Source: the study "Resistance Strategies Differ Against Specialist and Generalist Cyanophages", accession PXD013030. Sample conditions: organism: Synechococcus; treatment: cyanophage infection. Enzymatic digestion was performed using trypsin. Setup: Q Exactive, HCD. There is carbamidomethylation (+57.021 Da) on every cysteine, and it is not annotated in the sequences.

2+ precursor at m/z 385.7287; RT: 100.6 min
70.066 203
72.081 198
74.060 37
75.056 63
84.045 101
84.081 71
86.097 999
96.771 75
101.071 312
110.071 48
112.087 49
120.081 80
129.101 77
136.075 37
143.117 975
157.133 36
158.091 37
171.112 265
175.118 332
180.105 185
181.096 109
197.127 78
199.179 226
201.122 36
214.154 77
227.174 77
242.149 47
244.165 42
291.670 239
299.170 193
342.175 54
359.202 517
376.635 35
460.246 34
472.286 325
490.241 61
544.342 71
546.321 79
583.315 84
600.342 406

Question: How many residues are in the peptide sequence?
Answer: The peptide is 7 residues long.

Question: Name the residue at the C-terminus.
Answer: Residue: arginine (R).

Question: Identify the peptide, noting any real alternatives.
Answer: {"GIQLPSR": "95%"}

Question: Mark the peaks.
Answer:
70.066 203 imm P
72.081 198 unassigned
74.060 37 unassigned
75.056 63 unassigned
84.045 101 imm Q-NH3
84.081 71 unassigned
86.097 999 imm L/I
96.771 75 unassigned
101.071 312 imm Q
110.071 48 unassigned
112.087 49 imm R-NH3
120.081 80 unassigned
129.101 77 unassigned
136.075 37 unassigned
143.117 975 a2
157.133 36 unassigned
158.091 37 y1-NH3
171.112 265 b2
175.118 332 y1
180.105 185 unassigned
181.096 109 unassigned
197.127 78 unassigned
199.179 226 unassigned
201.122 36 unassigned
214.154 77 internal-IQ-CO
227.174 77 unassigned
242.149 47 internal-IQ
244.165 42 unassigned
291.670 239 y5-H2O++
299.170 193 b3
342.175 54 y3-NH3
359.202 517 y3
376.635 35 unassigned
460.246 34 unassigned
472.286 325 y4
490.241 61 unassigned
544.342 71 unassigned
546.321 79 unassigned
583.315 84 y5-NH3
600.342 406 y5